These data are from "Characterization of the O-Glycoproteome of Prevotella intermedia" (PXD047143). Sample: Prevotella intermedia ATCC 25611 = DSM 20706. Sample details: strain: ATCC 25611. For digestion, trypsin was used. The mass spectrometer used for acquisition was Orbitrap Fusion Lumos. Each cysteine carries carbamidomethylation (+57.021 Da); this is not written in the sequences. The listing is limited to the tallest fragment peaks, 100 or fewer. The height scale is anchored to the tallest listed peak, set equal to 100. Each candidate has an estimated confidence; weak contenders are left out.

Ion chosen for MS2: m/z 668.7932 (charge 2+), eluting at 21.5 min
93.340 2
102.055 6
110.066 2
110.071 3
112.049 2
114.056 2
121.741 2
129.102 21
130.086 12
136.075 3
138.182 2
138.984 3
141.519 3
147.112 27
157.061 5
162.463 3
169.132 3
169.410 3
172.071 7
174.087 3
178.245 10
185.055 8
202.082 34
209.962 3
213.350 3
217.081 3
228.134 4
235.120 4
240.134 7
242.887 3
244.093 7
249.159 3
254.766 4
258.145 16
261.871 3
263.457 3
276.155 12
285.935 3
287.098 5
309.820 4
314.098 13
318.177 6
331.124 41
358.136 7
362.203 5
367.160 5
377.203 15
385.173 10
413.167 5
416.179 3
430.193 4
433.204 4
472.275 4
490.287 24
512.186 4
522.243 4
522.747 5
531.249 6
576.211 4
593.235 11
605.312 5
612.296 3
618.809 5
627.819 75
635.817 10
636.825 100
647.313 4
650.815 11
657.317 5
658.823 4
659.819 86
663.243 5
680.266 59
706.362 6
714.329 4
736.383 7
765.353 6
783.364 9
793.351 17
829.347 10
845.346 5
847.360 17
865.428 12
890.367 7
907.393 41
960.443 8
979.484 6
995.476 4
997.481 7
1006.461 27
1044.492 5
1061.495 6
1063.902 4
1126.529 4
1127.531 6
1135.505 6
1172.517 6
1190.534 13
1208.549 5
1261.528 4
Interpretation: SNEVNISCDNGK, 99%
PTMs: only the fixed ones
Molecular formula: C51H85N17O23S
Theoretical neutral mass: 1335.5725 Da
Precursor error: -0.5 ppm
Backbone bonds with an ion: 9 of 11
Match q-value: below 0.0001
Species: Prevotella intermedia
Measured neutral mass: 1335.572 Da
Order not fixed by the main ion series: S1-N2, N10-G11
Annotation:
mz,ion
680.266,y6
907.393,y8
331.124,b3
202.082,b2
147.112,y1
1006.461,y9
129.102,y1-H2O
793.351,y7
314.098,b3-NH3
130.086,y1-NH3
593.235,y5
185.055,b2-NH3
890.367,y8-NH3
318.177,y3
102.055,E immonium
1135.505,y10
413.167,b4-NH3
663.243,y6-NH3
657.317,b6
433.204,y4
576.211,y5-NH3
430.193,b4
416.179,y4-NH3
174.087,a2
Apparently also in the isolation window: NGDAIESSTVSQK (2+, m/z 668.32): b2 172.071, b3 287.098, b4 358.136, y3 362.203, y7 736.383, y8 865.428